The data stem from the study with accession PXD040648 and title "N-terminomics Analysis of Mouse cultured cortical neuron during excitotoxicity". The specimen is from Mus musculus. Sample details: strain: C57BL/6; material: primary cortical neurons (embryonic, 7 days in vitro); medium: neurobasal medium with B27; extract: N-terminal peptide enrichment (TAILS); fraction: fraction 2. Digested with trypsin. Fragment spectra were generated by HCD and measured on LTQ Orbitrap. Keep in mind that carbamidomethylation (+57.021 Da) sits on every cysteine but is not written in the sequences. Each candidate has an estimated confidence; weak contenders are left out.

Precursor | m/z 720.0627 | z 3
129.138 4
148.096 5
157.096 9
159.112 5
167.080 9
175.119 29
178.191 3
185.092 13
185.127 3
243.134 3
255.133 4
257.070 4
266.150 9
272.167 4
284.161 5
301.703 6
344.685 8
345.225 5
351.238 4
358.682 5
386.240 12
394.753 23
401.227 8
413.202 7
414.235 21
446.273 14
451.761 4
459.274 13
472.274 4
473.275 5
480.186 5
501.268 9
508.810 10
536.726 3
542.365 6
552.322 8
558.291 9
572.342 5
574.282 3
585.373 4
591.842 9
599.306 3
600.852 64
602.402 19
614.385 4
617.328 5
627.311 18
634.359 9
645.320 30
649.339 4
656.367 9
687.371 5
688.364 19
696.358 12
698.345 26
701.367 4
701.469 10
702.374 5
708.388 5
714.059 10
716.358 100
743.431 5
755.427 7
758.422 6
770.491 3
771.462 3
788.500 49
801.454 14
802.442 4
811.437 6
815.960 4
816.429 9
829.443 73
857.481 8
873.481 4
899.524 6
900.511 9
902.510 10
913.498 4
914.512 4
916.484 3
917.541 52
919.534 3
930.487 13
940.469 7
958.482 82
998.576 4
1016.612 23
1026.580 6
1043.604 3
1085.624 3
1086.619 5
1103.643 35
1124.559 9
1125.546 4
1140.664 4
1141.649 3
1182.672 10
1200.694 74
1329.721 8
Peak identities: 175.119 (y1), 345.225 (y3), 446.273 (y4), 602.402 (y5), 301.703 (y5++), 701.469 (y6), 351.238 (y6++), 788.500 (y7), 394.753 (y7++), 917.541 (y8), 459.274 (y8++), 1016.612 (y9), 508.810 (y9++), 1103.643 (y10), 552.322 (y10++), 1200.694 (y11), 600.852 (y11++), 634.359 (y18+++), 414.235 (b4), 501.268 (b5), 558.291 (b6), 645.320 (b7), 716.358 (b8), 358.682 (b8++), 829.443 (b9), 958.482 (b10), 585.373 (y5-NH3), 770.491 (y7-H2O), 386.240 (y7-NH3++), 899.524 (y8-H2O), 900.511 (y8-NH3), 1085.624 (y10-H2O), 1086.619 (y10-NH3), 591.842 (y11-H2O++), 656.367 (y12-H2O++), 627.311 (b7-H2O), 698.345 (b8-H2O), 811.437 (b9-H2O), 940.469 (b10-H2O), 1124.559 (b12-H2O), 1125.546 (b12-NH3), 473.275 (a5), 617.328 (a7), 688.364 (a8), 930.487 (a10), 714.059 (p-H2O+++), 157.096 (internal-PS-CO), 167.080 (internal-PS-H2O), 185.092 (internal-PS), 185.127 (internal-AL), 243.134 (internal-LE), 266.150 (internal-PSV-H2O), 284.161 (internal-PSV), 413.202 (internal-EPSV), 472.274 (internal-ESVK[Dimethyl]), 599.306 (internal-PSVESV)
Peptide matches:
1) AADK[Dimethyl]SGSALEPSVESVK[Dimethyl]TGIR (prob. 85%)
Mass error: +1.0 ppm
Explained intensity: 81%
Organism: Mus musculus
Precursor neutral mass: 2157.166 Da
Residues whose order the peaks leave open: A1-D3, G19-I20